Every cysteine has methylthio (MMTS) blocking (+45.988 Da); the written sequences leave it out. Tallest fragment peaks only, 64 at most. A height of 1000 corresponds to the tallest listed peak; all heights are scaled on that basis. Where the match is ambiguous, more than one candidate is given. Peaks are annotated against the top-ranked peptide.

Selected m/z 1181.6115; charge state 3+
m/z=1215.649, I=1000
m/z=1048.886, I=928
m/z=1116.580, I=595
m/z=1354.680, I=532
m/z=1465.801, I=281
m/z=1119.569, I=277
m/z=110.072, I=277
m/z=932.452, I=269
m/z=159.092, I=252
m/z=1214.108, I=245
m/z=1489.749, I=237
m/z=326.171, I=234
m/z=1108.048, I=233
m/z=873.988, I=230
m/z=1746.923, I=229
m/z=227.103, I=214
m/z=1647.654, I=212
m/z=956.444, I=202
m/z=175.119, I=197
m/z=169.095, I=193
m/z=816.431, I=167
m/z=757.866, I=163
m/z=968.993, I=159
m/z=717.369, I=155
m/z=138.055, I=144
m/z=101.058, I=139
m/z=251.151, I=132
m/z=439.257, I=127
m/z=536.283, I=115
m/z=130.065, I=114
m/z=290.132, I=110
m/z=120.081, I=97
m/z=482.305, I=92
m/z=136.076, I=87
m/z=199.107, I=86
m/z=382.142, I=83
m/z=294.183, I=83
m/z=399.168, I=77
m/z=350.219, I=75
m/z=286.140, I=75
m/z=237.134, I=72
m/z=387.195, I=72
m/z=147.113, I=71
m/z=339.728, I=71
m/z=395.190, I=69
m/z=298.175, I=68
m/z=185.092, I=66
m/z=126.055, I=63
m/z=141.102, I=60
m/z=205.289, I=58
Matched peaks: 175.119 (y1), 717.369 (y7), 932.452 (y9), 1116.580 (y11), 1215.649 (y12), 1465.801 (y14), 873.988 (y17 2+), 1048.886 (y30 3+), 399.168 (b3), 1108.048 (b20 2+), 1214.108 (b22 2+), 1354.680 (b25-NH3 2+), 141.102 (PA-CO internal), 169.095 (PA internal), 199.107 (TP internal), 237.134 (HV internal), 251.151 (LH internal), 298.175 (PLS internal), 350.219 (HLV internal), 110.072 (immonium H), 120.081 (immonium F), 159.092 (immonium W)
ID: WPDPAPVAAHVHQDFQPALHLVALNTPLSGGMR, probability 90%
Modified residues: none
Chemical formula: C161H244N46O43S
Calculated monoisotopic mass: 3541.8041 Da
Intensity explained: 62%
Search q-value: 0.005
Precursor neutral mass: 3541.813 Da
Residues the ladder does not order: W1-D3, P4-Q16, P17-L19, A23-L24, N25-T26, P27-M32

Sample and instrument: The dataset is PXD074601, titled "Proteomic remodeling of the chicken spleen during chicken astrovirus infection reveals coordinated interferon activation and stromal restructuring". Source organism: Gallus gallus. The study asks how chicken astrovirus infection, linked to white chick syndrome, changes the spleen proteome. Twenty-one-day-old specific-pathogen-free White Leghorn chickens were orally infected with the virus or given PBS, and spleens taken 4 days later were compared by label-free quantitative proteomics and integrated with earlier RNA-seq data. The digest was prepared with trypsin. Measured on Q Exactive.